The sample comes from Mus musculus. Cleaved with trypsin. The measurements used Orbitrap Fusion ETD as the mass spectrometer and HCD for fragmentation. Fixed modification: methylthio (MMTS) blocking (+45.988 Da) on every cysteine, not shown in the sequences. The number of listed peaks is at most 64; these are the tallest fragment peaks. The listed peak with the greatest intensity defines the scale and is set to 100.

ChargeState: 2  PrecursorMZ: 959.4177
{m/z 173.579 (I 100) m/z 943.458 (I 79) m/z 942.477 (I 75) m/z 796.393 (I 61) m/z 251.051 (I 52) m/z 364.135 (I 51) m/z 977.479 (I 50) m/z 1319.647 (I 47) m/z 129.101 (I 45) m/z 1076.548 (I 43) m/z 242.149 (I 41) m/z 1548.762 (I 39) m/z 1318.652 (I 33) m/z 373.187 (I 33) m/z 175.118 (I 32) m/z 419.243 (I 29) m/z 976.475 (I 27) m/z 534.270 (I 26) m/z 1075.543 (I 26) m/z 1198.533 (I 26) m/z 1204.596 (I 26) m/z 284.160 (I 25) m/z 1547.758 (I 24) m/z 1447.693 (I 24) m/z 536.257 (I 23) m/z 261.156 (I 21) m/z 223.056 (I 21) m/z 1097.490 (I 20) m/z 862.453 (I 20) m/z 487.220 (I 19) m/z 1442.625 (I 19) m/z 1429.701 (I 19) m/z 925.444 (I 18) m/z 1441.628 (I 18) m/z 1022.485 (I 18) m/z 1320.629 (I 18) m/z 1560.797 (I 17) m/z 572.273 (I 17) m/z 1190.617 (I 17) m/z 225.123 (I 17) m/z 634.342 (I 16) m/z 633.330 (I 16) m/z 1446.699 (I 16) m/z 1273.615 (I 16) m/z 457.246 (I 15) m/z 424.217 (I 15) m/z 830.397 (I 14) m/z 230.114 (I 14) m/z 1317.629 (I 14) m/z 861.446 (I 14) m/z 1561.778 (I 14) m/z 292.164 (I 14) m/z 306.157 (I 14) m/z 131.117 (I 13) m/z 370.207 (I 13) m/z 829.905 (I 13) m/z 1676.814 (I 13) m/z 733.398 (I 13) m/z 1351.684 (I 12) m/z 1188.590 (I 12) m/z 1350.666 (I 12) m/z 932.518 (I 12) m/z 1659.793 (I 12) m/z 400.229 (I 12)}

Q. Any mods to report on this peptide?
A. None to report.

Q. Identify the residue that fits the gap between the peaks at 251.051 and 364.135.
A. For a gap of 113.084, the match is leucine or isoleucine (L/I), with residue mass 113.084.

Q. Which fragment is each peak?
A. y2 (261.156) | y3 (424.217) | y6 (796.393) | y7 (925.444) | y9 (1097.490) | y10 (1198.533) | y12 (1441.628) | b2 (251.051) | b3 (364.135) | a2 (223.056) | y12 M+1 (1442.625)

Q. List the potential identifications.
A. TCLLNETGDEPFQYKN
Certainty: almost certain, 99%
Looks chimeric with: LQQTQNQVDEVVDIMR (2+), giving y1 (175.118) | b2 (242.149) | y2 (306.157) | b3 (370.207) | y3 (419.243) | y4 (534.270) | y7 (861.446) | y8 (976.475) | y9 (1075.543)